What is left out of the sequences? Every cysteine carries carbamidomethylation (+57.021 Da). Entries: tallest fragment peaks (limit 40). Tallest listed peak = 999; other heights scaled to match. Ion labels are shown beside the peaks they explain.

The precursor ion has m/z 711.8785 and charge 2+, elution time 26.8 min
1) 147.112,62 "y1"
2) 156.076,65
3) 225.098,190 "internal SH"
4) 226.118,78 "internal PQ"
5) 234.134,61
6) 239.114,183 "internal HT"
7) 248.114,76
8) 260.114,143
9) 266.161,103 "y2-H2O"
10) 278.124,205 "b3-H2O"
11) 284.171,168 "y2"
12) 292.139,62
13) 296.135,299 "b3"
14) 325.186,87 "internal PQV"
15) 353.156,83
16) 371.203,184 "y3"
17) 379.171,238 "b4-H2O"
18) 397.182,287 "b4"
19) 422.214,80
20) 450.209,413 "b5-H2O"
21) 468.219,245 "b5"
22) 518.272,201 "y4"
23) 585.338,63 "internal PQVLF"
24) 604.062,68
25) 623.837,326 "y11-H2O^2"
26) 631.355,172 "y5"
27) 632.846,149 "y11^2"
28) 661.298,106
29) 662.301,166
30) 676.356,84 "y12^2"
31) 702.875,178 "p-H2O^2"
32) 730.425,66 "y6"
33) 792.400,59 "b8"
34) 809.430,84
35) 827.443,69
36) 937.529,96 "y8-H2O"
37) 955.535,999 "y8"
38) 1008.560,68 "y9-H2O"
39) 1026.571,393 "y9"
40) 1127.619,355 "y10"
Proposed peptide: ASHTAPQVLFSHK (0.99)
PTMs: none | Chemical formula: C64H99N19O18 | Monoisotopic mass: 1421.7415 Da | Error: +0.6 ppm | Share of listed intensity explained: 85%

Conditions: The sample was digested using trypsin. Data acquired on Orbitrap Fusion.